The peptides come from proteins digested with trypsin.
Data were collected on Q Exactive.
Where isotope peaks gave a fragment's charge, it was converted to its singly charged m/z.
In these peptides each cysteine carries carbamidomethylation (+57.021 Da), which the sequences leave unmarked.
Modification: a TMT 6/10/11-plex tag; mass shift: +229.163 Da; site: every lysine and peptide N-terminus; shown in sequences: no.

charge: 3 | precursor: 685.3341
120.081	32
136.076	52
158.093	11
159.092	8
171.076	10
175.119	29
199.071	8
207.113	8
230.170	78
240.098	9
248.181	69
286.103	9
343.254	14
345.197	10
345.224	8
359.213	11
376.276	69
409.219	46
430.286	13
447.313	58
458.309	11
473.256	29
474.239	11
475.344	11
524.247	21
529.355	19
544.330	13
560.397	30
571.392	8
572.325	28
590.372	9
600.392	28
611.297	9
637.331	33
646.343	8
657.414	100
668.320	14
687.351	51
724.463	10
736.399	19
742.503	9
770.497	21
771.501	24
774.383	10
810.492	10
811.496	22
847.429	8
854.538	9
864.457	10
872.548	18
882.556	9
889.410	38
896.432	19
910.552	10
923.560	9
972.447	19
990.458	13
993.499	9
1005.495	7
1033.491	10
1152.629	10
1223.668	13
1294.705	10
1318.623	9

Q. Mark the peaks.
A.
  120.081 imm. F
  158.093 y1-NH3+
  175.119 y1+
  230.170 cleaved tag
  359.213 b1+
  409.219 y3+
  473.256 b2+
  524.247 y4+
  544.330 a3+
  572.325 b3+
  637.331 y5+
  687.351 b4+
  736.399 y6+
  774.383 b5+
  847.429 y7-NH3+
  864.457 y7+
  889.410 b6+
  972.447 b7-H2O+
  990.458 b7+
  993.499 y8+

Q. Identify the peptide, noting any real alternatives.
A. ENVDSDTAEQVIDSFR
Confidence: 99%
Alternative assignments: nothing close

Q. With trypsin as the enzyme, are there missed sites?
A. No missed sites.

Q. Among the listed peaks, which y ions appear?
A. y1, y3, y4, y5, y6, y7 and y8.

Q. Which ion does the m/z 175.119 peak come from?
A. m/z 175.119 is assigned as y1+, that is, the last residue (R), charge 1+.